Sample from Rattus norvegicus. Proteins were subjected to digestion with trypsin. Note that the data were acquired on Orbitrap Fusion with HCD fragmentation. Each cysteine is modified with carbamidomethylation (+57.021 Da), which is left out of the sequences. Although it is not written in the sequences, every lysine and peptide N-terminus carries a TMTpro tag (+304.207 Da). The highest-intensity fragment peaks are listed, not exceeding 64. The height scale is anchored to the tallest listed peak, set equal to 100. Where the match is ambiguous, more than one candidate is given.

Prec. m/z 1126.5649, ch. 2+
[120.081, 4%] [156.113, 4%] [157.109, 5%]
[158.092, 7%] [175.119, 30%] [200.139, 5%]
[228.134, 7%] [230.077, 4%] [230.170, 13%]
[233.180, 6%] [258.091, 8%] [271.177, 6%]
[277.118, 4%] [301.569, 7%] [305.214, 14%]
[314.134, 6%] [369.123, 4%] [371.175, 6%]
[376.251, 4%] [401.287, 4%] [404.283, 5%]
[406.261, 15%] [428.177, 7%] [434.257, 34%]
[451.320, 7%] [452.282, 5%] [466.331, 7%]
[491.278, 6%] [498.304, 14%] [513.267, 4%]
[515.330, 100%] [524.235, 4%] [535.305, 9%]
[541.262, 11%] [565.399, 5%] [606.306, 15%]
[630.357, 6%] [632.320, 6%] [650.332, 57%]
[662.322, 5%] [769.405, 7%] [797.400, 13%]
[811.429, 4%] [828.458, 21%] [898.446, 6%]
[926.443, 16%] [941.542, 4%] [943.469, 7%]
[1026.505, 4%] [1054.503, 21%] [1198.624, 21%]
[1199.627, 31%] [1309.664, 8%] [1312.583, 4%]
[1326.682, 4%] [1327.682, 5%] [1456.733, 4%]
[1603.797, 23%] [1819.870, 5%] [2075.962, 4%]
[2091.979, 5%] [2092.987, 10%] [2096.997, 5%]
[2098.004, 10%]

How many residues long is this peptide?
16 amino acid residues.

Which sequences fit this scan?
ETDFEQPCLPTDNLLR
Posterior probability: 99%

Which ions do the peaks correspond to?
120.081 -> imm(F) | 157.109 -> y1-18 | 158.092 -> y1-17 | 175.119 -> y1 | 200.139 -> int(NL-28) | 228.134 -> int(NL) | 230.077 -> int(DN) | 258.091 -> int(PC) | 271.177 -> y2-17 | 277.118 -> int(FE) | 305.214 -> cleaved tag | 314.134 -> int(PTD) | 371.175 -> int(PCL) | 401.287 -> y3 | 406.261 -> a1 | 428.177 -> int(PTDN) | 434.257 -> b1 | 498.304 -> y4-17 | 515.330 -> y4 | 535.305 -> b2 | 541.262 -> int(PTDNL) | 630.357 -> y5 | 632.320 -> b3-18 | 650.332 -> b3 | 769.405 -> a4 | 797.400 -> b4 | 811.429 -> y7-17 | 828.458 -> y7 | 898.446 -> a5 | 926.443 -> b5 | 941.542 -> y8 | 1026.505 -> a6 | 1054.503 -> b6 | 1198.624 -> y10 | 1199.627 -> y10 iso1 | 1309.664 -> y11-17 | 1326.682 -> y11 | 1327.682 -> y11 iso1

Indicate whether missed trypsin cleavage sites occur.
Count: 0.